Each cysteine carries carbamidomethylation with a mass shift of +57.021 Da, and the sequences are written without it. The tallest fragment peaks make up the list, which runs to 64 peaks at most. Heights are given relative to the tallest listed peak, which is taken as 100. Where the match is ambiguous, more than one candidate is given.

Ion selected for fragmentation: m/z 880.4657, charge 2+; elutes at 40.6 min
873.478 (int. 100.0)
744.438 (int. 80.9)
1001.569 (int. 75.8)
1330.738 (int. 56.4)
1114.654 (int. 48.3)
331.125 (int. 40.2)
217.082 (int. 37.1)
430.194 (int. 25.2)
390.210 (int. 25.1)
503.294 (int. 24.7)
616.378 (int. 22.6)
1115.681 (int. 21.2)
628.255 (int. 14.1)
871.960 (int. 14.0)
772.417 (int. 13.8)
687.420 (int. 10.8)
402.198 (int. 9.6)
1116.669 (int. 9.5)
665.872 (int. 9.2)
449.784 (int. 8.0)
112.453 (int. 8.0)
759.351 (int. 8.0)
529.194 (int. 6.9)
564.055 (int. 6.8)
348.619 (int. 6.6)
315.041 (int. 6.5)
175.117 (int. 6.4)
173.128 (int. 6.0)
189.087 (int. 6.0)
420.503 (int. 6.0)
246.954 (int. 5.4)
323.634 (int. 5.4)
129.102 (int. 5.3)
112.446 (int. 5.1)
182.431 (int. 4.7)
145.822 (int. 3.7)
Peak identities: 873.478 y9, 744.438 y8, 1001.569 y10, 1330.738 y13, 1114.654 y11, 331.125 b3, 217.082 b2, 430.194 b4, 390.210 y4, 503.294 y5, 616.378 y6, 628.255 b6-H2O, 871.960 p-NH3(2+), 772.417 y15(2+), 687.420 y7, 402.198 a4, 665.872 y13(2+), 759.351 b7, 175.117 y1, 189.087 a2
Candidate peptides:
#1 SENVSELKEGAILGTGR - near certain
Chemical formula: C73H126N22O28
Calculated monoisotopic mass: 1758.9112 Da
Precursor mass error: +3.2 ppm
Bond coverage: 12 of 16
Species: Homo sapiens
Measured neutral mass: 1758.917 Da

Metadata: Sampled organism(s): Homo sapiens. The spectra were recorded with HCD fragmentation.